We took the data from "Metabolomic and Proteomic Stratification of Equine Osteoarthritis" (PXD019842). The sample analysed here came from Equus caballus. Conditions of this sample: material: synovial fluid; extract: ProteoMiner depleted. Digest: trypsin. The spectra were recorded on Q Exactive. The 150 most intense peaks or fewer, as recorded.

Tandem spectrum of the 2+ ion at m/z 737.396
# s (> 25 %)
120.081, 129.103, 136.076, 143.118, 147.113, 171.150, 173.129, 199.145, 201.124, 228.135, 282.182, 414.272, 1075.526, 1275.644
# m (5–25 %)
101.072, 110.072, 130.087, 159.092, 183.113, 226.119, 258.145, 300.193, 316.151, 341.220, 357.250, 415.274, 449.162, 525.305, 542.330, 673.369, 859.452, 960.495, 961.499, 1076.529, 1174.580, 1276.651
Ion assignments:
Imm-Q: 101.07
y1-H2O: 129.10
y1-NH3: 130.09
y1: 147.11
Imm-W: 159.09
a2: 171.15
int(VT-CO): 173.13
int(VT-H2O): 183.11
b2: 199.15
int(VT): 201.12
b3-H2O: 282.18
b3: 300.19
int(TVD): 316.15
y3: 357.25
y4: 414.27
y4 iso1: 415.27
y5-NH3: 525.31
y5: 542.33
y6: 673.37
y7: 859.45
y8: 960.50
y8 iso1: 961.50
y9: 1075.53
y9 iso1: 1076.53
y11: 1275.64
y11 iso1: 1276.65
Match: VVTVDTWMQGPLK 0.99
Calculated monoisotopic mass: 1472.7697 Da | Bond coverage: 10 of 12 | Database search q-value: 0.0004 | Species: Equus caballus | Neutral mass: 1472.777 Da | Order not fixed by the main ion series: P11-L12